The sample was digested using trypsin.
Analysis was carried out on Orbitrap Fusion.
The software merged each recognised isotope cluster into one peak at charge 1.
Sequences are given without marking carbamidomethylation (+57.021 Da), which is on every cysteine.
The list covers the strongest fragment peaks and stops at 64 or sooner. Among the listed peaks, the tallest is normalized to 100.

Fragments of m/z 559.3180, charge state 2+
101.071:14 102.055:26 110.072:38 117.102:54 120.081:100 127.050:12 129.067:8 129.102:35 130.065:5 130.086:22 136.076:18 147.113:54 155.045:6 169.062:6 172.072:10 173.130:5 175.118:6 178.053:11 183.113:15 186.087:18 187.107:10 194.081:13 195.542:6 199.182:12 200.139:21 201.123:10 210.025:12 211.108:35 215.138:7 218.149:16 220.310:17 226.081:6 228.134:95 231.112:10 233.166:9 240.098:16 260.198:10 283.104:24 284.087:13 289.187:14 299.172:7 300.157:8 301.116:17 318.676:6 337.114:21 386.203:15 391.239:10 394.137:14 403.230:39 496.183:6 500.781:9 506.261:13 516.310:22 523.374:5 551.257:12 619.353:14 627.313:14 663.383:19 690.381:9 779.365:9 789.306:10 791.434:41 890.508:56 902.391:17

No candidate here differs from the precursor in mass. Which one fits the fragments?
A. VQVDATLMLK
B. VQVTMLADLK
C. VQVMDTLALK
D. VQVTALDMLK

D, peptide VQVTALDMLK. Matched b and y ions: 6 for A, 6 for B, 5 for C and 9 for D.

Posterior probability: 0.99
Annotated peaks:
228.134: b2
890.508: y8
147.113: y1
791.434: y7
129.102: y1-H2O
211.108: b2-NH3
130.086: y1-NH3
200.139: a2
101.071: immonium Q
619.353: y5
506.261: y4
260.198: y2
391.239: y3
500.781: y9-H2O++
690.381: y6
300.157: internal ALD